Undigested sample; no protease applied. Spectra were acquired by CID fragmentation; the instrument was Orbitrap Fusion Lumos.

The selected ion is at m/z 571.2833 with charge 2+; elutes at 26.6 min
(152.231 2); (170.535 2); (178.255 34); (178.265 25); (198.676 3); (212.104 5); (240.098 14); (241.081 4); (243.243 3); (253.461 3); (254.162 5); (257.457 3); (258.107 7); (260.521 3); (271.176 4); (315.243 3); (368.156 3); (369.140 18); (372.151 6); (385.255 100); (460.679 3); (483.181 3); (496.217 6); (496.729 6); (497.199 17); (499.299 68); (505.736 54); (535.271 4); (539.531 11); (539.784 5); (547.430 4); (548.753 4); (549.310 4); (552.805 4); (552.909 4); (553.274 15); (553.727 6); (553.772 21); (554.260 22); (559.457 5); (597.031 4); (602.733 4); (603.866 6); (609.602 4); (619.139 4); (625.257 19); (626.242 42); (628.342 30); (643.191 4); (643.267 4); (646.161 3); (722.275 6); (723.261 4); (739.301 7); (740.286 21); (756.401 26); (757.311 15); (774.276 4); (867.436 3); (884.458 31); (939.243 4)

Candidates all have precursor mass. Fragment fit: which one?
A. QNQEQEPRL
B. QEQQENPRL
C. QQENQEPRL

Result: B, QEQQENPRL.

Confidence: 0.99
Marked peaks: y3 at 385.26 | y4 at 499.30 | b8²⁺ at 505.74 | b5-NH3 at 626.24 | y7 at 884.46 | y5 at 628.34 | y6 at 756.40 | b6-NH3 at 740.29 | b5-H2O at 625.26 | b3-NH3 at 369.14 | b4-NH3 at 497.20 | b6 at 757.31 | b2-H2O at 240.10 | b2 at 258.11 | b6-H2O at 739.30 | b4-H2O at 496.22 | QEN internal at 372.15 | b8-H2O²⁺ at 496.73 | PR internal at 254.16 | NP internal at 212.10 | b5 at 643.27 | y2-NH3 at 271.18 | b2-NH3 at 241.08 | y7-NH3 at 867.44 | b3-H2O at 368.16